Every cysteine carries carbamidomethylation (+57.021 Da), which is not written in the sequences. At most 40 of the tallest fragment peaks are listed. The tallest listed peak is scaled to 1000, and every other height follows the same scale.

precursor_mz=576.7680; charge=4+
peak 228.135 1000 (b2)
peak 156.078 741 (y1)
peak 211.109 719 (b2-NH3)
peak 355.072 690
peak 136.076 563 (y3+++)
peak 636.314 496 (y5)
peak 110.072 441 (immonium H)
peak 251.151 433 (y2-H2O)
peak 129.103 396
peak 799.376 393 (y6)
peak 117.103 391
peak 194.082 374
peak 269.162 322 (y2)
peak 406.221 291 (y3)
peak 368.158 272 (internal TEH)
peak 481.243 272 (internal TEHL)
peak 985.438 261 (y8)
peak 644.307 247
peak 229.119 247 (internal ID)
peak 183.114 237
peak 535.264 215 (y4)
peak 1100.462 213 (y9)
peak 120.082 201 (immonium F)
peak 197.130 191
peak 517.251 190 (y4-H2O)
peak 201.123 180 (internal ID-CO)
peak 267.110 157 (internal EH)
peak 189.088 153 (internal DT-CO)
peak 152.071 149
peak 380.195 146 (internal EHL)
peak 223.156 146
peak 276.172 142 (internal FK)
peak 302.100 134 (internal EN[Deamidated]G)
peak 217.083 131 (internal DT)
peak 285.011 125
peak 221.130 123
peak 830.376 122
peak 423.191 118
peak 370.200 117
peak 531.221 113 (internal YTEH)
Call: VQIDTFKENEN[Deamidated]GEYTEHLH (confidence 0.95)
PTMs: deamidation on N11
Formula: C100H146N26O37
Error: +3.8 ppm
Explained intensity: 71%
Species: Homo sapiens
Order not shown by the fragments: V1-Q2, I3-E10, G12-E13

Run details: Sample source (organism): Homo sapiens. Fragmentation used: HCD.